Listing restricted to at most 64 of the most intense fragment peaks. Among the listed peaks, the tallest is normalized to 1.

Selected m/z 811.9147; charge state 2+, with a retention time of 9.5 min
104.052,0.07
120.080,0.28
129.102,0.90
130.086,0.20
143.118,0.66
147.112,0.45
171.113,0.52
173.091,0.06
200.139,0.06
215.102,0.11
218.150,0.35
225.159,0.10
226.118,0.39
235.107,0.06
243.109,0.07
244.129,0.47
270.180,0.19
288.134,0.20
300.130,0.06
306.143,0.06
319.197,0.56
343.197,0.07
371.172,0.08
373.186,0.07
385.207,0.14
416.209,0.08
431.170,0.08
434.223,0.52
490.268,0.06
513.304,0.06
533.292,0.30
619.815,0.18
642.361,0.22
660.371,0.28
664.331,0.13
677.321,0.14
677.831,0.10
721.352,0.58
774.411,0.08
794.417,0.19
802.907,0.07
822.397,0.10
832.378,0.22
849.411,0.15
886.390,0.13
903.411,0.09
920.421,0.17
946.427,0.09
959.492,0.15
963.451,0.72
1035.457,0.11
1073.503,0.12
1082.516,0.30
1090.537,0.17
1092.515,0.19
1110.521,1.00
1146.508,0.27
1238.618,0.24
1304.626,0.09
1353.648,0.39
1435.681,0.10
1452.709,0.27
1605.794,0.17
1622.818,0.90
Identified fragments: 147.112 = y1 +K; 218.150 = y2 +A; 319.197 = y3 +T; 434.223 = y4 +D; 533.292 = y5 +V; 664.331 = y6 +M; 721.352 = y7 +G; 849.411 = y8 +Q; 963.451 = y9 +N; 1110.521 = y10 +F; 1238.618 = y11 +K; 619.815 = y11++; 1353.648 = y12 +D; 677.321 = y12++; 1452.709 = y13 +V; 171.113 = b2 +GL; 270.180 = b3 +V; 385.207 = b4 +D; 513.304 = b5 +K; 660.371 = b6 +F; 774.411 = b7 +N; 959.492 = b9 +QG; 1090.537 = b10 +M; 1304.626 = b12 +VD; 129.102 = y1-H2O; 130.086 = y1-NH3; 200.139 = y2-H2O; 416.209 = y4-H2O; 832.378 = y8-NH3; 946.427 = y9-NH3; 1092.515 = y10-H2O; 1435.681 = y13-NH3; 642.361 = b6-H2O; 1073.503 = b10-NH3; 143.118 = a2; 802.907 = parent-H2O++; 1622.818 = parent; 173.091 = internal-TA; 215.102 = internal-VD; 243.109 = internal-NQ; 244.129 = internal-DK; 288.134 = internal-GMV; 300.130 = internal-NQG; 343.197 = internal-VDK; 431.170 = internal-NQGM; 490.268 = internal-VDKF; 104.052 = imm M; 120.080 = imm F
Candidate peptides:
1. GLVDKFNQGMVDTAK | confident
Modified residues: none; Formula: C70H115N19O23S; Calculated monoisotopic mass: 1621.8134 Da; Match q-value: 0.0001; Order not shown by the fragments: G1-L2

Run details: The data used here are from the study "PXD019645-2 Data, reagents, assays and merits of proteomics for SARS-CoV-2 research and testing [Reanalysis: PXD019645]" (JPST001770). The protease here was trypsin. Data acquired on Orbitrap Fusion Lumos.